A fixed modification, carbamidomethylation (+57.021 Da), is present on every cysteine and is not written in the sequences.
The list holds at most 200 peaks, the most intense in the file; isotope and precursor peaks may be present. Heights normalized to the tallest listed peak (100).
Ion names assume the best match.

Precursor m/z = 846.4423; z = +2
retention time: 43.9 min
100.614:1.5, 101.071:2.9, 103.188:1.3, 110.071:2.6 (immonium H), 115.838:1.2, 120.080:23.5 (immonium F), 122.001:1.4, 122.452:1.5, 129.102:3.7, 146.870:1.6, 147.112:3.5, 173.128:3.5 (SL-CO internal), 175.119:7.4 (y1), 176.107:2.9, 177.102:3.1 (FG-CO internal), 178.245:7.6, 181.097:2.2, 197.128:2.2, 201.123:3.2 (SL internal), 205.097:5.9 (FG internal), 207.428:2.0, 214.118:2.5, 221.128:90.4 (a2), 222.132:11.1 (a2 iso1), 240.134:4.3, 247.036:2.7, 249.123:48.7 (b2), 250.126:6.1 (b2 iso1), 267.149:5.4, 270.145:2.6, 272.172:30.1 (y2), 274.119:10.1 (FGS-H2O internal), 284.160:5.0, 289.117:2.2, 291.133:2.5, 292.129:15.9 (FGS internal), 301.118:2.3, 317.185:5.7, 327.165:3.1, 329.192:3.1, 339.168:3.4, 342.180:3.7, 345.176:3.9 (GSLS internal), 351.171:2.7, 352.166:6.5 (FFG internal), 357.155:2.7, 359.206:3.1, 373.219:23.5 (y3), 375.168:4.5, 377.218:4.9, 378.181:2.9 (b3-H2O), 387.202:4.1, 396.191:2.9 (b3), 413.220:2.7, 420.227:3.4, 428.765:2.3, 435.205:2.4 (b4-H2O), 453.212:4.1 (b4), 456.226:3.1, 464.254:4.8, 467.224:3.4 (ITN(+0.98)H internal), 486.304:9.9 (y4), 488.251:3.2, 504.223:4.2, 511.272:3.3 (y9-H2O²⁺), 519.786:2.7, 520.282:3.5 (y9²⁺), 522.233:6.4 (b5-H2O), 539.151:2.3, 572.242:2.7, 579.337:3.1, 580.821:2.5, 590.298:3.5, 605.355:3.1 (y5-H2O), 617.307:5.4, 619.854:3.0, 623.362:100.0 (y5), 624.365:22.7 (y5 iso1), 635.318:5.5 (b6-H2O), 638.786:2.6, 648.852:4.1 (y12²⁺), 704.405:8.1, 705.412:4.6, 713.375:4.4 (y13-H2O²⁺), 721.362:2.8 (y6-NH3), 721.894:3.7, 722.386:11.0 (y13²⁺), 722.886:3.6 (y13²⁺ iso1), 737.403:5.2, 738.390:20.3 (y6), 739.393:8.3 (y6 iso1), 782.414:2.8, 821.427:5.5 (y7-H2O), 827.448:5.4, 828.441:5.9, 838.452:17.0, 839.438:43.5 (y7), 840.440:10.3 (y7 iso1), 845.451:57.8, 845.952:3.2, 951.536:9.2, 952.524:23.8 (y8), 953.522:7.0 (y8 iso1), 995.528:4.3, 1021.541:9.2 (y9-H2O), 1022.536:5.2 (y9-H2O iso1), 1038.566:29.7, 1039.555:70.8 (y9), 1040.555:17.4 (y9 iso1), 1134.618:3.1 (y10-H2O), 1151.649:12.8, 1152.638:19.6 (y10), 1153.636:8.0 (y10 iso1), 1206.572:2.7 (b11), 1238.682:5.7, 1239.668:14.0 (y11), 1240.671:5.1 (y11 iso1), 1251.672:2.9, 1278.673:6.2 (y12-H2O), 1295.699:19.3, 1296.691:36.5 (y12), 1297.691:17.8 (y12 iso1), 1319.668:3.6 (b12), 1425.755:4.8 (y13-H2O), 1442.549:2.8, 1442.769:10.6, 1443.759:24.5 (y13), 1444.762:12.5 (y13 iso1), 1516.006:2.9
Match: TFFGSLSITN(+0.98)HLTPR - 0.99
Mods: deamidation on N10; Error: +1.3 ppm; Intensity explained: 70%; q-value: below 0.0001; Precursor neutral mass: 1690.870 Da; Order not shown by the fragments: T1-F2

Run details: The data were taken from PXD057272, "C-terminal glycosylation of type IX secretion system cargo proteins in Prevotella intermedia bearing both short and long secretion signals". Source organism: Prevotella intermedia ATCC 25611 = DSM 20706. Recorded for this sample: strain: ATCC 25611; medium: brain-heart infusion and tryptic soy broth with hemin, vitamin K and cysteine; time: 24 h growth. Proteins were subjected to digestion with trypsin. Spectra were acquired on Orbitrap Fusion Lumos.